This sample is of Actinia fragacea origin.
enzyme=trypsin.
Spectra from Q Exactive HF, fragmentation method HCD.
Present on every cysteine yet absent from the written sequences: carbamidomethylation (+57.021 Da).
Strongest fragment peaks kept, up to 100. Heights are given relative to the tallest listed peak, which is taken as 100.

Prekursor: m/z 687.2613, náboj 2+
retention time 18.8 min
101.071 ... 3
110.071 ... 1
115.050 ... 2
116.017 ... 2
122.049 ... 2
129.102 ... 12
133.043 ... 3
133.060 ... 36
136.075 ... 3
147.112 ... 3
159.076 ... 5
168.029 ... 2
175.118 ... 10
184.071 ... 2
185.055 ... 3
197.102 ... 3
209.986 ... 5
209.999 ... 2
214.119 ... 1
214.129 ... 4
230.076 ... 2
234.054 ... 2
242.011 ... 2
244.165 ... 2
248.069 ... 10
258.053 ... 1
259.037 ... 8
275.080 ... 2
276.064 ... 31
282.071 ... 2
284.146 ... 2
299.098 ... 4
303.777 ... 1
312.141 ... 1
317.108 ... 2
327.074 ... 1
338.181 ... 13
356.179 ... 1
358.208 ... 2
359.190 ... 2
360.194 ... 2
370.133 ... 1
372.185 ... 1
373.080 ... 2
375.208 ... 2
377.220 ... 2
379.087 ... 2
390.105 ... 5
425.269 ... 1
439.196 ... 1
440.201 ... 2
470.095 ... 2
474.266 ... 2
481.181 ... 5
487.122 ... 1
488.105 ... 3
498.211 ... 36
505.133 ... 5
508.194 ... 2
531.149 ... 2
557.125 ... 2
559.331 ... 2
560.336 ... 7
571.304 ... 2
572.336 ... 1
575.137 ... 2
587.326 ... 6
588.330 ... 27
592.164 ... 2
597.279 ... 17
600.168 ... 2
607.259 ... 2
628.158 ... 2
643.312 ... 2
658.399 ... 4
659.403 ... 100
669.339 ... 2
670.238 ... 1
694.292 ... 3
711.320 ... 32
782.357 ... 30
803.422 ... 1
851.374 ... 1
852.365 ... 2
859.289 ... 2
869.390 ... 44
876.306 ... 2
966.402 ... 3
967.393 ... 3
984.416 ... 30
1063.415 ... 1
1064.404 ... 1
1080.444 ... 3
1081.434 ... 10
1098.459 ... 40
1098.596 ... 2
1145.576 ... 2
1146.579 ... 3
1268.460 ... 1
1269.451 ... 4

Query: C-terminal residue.
Arginine (R).

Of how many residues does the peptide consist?
Residue count: 11.

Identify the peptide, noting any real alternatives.
1. DCNDSANVCYR, probability 99%

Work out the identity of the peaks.
869.390 is y7+, 1098.459 is y9+, 498.211 is y3+, 711.320 is y5+, 276.064 is b2+, 782.357 is y6+, 984.416 is y8+, 597.279 is y4+, 338.181 is y2+, 175.118 is y1+, 248.069 is a2+, 1081.434 is y9-NH3+, 505.133 is b4+, 390.105 is b3+, 481.181 is y3-NH3+, 159.076 is int(SA), 299.098 is int(NDS-H2O), 694.292 is y5-NH3+, 966.402 is y8-H2O+, 136.075 is Y immonium, 133.043 is C(cam) immonium, 488.105 is b4-NH3+, 1080.444 is y9-H2O+, 967.393 is y8-NH3+, 275.080 is int(CN), 230.076 is int(ND), 852.365 is y7-NH3+, 373.080 is b3-NH3+, 575.137 is b5-NH3+, 859.289 is b8-NH3+, 592.164 is b5+, 317.108 is int(NDS), 876.306 is b8+, 258.053 is b2-H2O+, 851.374 is y7-H2O+, 214.119 is int(NV), 372.185 is int(SANV), 487.122 is b4-H2O+